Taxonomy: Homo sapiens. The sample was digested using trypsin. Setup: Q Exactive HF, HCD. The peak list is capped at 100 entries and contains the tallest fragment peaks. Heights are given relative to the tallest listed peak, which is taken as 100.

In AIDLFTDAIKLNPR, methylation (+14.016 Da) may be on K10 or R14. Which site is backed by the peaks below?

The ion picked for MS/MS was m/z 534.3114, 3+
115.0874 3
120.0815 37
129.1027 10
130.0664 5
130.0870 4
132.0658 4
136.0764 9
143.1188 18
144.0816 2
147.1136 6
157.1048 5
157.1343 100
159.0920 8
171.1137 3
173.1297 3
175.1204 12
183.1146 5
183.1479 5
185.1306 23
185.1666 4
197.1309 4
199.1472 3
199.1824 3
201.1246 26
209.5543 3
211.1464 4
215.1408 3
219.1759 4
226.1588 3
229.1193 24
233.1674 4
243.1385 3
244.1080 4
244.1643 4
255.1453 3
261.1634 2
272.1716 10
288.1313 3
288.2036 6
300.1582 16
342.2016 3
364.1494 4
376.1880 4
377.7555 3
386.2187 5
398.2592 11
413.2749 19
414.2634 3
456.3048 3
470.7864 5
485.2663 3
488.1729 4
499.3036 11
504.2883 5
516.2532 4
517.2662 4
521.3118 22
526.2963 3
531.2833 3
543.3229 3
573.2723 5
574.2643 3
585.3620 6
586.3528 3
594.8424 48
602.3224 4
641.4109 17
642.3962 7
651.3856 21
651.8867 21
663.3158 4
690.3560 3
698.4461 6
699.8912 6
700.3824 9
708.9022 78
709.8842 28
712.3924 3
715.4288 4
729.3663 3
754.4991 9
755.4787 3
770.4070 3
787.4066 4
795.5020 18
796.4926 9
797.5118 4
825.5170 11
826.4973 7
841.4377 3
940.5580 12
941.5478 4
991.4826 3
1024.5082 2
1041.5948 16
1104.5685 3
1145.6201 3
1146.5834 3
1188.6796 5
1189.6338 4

Ion evidence (y1+ at 175.1204, y2+ at 272.1716 and y4+ at 499.3036) fits K10, not R14. Site: K10. Peptide: AIDLFTDAIK[Methyl]LNPR.

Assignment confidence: 0.90
Assignments:
175.12 y1+
272.17 y2+
386.22 y3+
499.30 y4+
641.41 y5+
754.50 y6+
377.76 y6++
413.27 y7++
940.56 y8+
470.79 y8++
1041.59 y9+
521.31 y9++
1188.68 y10+
594.84 y10++
651.39 y11++
708.90 y12++
185.13 b2+
300.16 b3+
255.15 y2-NH3+
699.89 y12-H2O++
700.38 y12-NH3++
157.13 a2+
201.12 int ID-CO
229.12 int ID
233.17 int LF-CO
261.16 int LF
376.19 int DLF
120.08 immonium F
651.89 y11++ 13C